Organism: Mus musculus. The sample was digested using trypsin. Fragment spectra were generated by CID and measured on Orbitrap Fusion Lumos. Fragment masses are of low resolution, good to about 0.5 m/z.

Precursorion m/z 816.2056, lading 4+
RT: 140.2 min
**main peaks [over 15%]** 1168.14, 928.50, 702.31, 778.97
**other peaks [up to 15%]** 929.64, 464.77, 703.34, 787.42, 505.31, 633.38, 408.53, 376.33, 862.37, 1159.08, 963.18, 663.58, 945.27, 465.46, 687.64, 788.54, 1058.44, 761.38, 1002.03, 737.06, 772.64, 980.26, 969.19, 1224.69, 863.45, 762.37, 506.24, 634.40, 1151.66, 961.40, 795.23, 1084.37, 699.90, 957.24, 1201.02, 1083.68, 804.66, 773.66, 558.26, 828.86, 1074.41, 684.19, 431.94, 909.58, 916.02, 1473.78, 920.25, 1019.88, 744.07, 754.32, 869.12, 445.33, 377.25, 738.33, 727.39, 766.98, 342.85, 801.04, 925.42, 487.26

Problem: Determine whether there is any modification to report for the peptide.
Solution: Yes, report a TMT 6/10/11-plex tag on the N-terminus and a TMT 6/10/11-plex tag on K27.

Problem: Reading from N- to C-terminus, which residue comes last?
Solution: Lysine (K).

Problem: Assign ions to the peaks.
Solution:
- y1, 376.33
- y1 M+1, 377.25
- b8^2, 464.77
- y2, 505.31
- y2 M+1, 506.24
- b4, 558.26
- y3, 633.38
- y3 M+1, 634.40
- b6, 702.31
- b6 M+1, 703.34
- y4, 761.38
- a7, 787.42
- y5, 862.37
- y5 M+1, 863.45
- b8, 928.50
- b8 M+1, 929.64
- y6, 961.40
- y15^2, 969.19
- y17^2, 1083.68
- b11, 1224.69

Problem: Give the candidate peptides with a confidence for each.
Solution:
1. (tmt)-GASLSGLLPAQTSLEYALLDAVTQQEK(tmt) (prob. 99%)